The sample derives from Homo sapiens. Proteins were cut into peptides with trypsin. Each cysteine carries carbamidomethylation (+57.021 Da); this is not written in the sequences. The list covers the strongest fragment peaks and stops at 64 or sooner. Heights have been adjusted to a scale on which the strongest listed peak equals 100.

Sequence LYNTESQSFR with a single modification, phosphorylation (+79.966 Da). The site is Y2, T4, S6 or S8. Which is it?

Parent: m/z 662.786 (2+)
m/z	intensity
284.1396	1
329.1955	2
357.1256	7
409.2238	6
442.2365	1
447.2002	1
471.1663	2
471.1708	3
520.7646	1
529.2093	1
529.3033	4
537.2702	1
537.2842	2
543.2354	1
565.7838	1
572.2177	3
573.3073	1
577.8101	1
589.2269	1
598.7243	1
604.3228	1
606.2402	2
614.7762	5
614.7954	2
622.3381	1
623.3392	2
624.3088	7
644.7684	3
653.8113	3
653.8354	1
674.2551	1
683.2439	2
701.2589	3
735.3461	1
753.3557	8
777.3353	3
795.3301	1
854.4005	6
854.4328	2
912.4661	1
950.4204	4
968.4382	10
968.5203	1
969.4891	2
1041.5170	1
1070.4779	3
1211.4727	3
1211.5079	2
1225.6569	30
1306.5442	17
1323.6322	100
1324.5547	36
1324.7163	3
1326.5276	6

The modification sits at Y2, so the peptide is LY[+79.9663]NTESQSFR. Y2 fits b2 at 357.1256, y7 at 854.4005 and y8 at 968.4382; the alternative, T4, fails to. For y5 at 624.3088, y6 at 753.3557 and y8 at 968.4382, Y2 gives a match and placement on S6 gives none. Agreement with y5 at 624.3088, y6 at 753.3557 and y8 at 968.4382 is found for Y2 but not for S8.

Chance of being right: 0.99
What each peak is:
precursor	1324.5547
y8	968.4382
y6	753.3557
y5	624.3088
b2	357.1256
y7	854.4005
y3	409.2238
y8-H2O	950.4204
b5	701.2589
b4	572.2177
y9	1211.4727
b5-H2O	683.2439
b3	471.1663
y9²⁺	606.2402
y4	537.2842
y6-H2O	735.3461